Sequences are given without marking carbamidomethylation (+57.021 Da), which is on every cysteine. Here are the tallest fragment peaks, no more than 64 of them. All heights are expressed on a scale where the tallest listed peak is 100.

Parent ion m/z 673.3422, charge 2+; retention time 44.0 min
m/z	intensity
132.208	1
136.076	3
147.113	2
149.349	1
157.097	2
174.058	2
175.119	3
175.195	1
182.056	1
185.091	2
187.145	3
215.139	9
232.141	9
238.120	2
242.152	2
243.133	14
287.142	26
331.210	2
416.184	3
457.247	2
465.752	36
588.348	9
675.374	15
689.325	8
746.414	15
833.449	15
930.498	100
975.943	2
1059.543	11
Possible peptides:
- [Carbamyl]-MIQPSASGSLVGR, strong
Modified residues: carbamylation on the N-terminus; Theoretical neutral mass: 1344.6820 Da; Share of listed intensity explained: 70%; From protein: Geminin (GMNN, O75496); Location: 28-40; Organism: Homo sapiens; Order not shown by the fragments: M1-Q3, G8-L10
Fragment assignments: 930.498 is y(10), 465.752 is y(10)^2, 746.414 is y(8), 833.449 is y(9), 675.374 is y(7), 588.348 is y(6), 232.141 is y(2), 175.119 is y(1), 185.091 is int(PS), 457.247 is y(10)-17^2, 242.152 is int(IQ), 157.097 is int(VG), 331.210 is y(3)

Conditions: Species: Homo sapiens. The proteins were cleaved with trypsin. Fragmentation technique: HCD.